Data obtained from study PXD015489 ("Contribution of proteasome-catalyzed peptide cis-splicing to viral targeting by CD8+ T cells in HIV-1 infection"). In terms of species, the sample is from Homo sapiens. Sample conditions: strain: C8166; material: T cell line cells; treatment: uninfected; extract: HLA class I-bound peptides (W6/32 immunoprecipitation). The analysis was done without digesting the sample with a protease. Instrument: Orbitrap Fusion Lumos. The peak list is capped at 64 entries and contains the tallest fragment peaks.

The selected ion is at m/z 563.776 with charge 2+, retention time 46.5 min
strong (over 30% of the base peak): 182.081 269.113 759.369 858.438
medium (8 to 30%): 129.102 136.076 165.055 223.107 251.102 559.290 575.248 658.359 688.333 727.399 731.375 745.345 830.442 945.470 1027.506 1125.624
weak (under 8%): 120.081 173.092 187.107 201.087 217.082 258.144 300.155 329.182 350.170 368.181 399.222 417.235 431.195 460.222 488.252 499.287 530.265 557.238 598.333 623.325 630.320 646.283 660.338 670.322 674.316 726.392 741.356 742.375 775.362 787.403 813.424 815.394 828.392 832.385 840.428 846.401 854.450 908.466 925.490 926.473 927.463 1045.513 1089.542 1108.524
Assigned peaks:
m/z 182.081: y1+
m/z 269.113: y2+
m/z 368.181: y3+
m/z 926.473: y8+
m/z 201.087: b2+
m/z 329.182: b3+
m/z 460.222: b4+
m/z 575.248: b5+
m/z 688.333: b6+
m/z 759.369: b7+
m/z 858.438: b8+
m/z 945.470: b9+
m/z 251.102: y2-H2O+
m/z 350.170: y3-H2O+
m/z 557.238: b5-H2O+
m/z 670.322: b6-H2O+
m/z 741.356: b7-H2O+
m/z 840.428: b8-H2O+
m/z 927.463: b9-H2O+
m/z 173.092: a2+
m/z 660.338: a6+
m/z 731.375: a7+
m/z 830.442: a8+
m/z 187.107: int(VS)
m/z 258.144: int(EK)
m/z 300.155: int(DIA)
m/z 399.222: int(DIAV)
m/z 431.195: int(MDIA)
m/z 488.252: int(KMDI)
m/z 136.076: imm Y
Best match: AEKMDIAVSY
Est. probability: 99%
Calculated mass: 1125.5376 Da
Explained intensity: 72%
Bonds covered: 8 of 9
Source protein: Bromodomain-containing protein 8 (BRD8, Q9H0E9)
Position in protein: 397-406
Protein's organism: Homo sapiens
Order not fixed by the main ion series: A1-E2